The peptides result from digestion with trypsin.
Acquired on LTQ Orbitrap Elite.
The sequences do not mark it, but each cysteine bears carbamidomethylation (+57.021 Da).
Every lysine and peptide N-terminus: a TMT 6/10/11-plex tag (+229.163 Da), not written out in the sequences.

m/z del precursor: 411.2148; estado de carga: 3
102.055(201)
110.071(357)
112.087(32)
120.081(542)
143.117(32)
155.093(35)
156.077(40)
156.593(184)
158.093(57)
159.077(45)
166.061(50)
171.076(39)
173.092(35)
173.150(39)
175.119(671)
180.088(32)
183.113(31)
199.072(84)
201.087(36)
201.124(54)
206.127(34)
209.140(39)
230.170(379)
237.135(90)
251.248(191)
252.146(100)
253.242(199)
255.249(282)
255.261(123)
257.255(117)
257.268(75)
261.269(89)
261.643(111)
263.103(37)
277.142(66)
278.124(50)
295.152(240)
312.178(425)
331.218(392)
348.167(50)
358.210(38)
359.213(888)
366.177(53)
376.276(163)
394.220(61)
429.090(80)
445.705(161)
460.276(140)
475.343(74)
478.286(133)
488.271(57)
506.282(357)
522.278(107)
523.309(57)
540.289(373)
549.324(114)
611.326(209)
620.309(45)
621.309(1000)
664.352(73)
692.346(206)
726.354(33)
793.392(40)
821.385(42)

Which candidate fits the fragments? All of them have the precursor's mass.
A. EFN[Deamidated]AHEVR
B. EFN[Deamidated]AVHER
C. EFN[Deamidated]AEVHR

Answer: C
Matching b and y ions: 8 for A, 8 for B and 12 for C.

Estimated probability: 99%
Peak annotations: 102.055 = imm(E) | 110.071 = imm(H) | 112.087 = imm(R-NH3) | 120.081 = imm(F) | 156.593 = y2 2+ | 158.093 = y1-NH3 | 173.092 = internal AE-CO | 175.119 = y1 | 201.087 = internal AE | 206.127 = y3 2+ | 209.140 = internal VH-CO | 230.170 = whole tag | 237.135 = internal VH | 261.643 = y4-H2O 2+ | 263.103 = internal FN[Deamidated] | 295.152 = y2-NH3 | 312.178 = y2 | 331.218 = a1 | 348.167 = internal EVH-H2O | 359.213 = b1 | 366.177 = internal EVH | 394.220 = y3-NH3 | 478.286 = a2 | 488.271 = b2-H2O | 506.282 = b2 | 522.278 = y4-H2O | 540.289 = y4 | 611.326 = y5 | 621.309 = b3 | 664.352 = a4 | 692.346 = b4 | 726.354 = y6 | 793.392 = a5 | 821.385 = b5